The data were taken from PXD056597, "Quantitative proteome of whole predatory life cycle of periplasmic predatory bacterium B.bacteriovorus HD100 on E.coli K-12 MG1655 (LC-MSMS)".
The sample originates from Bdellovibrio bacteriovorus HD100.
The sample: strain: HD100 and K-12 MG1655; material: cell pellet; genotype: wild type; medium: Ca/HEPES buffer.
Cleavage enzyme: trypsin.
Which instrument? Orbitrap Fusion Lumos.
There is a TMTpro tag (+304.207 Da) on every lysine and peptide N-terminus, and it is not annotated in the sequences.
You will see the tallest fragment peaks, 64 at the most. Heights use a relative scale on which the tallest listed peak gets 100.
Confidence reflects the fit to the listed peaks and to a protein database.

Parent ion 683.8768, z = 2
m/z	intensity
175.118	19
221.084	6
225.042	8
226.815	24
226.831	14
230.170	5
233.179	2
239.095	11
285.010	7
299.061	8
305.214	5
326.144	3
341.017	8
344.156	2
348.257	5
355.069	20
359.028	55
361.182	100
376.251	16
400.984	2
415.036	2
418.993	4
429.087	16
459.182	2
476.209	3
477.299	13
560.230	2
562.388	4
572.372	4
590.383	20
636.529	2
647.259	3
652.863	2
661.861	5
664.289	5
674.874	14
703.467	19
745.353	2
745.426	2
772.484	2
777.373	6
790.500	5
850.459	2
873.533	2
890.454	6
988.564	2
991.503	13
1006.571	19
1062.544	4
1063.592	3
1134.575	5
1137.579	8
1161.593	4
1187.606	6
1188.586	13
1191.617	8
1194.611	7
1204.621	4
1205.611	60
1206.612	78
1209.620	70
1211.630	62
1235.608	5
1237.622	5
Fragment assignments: y1 (175.118), tag ion (305.214), y3-17 (344.156), a1 (348.257), y3 (361.182), b1 (376.251), y4-17 (459.182), y4 (476.209), b2 (477.299), y5-17 (560.230), a3 (562.388), b3-18 (572.372), b3 (590.383), y6-17 (647.259), y6 (664.289), p-18(2+) (674.874), b4 (703.467), b5-18 (772.484), y7 (777.373), b5 (790.500), b6-18 (873.533), y8 (890.454), b7-18 (988.564), y9 (991.503), b7 (1006.571), b8 (1063.592)
Suggested sequence: ATILSTDGER
Probability correct: 99%
Runners-up: none
PTMs: only the fixed ones | Precursor error: -2.5 ppm | Taxon: Bdellovibrio bacteriovorus | Residues the ladder does not order: none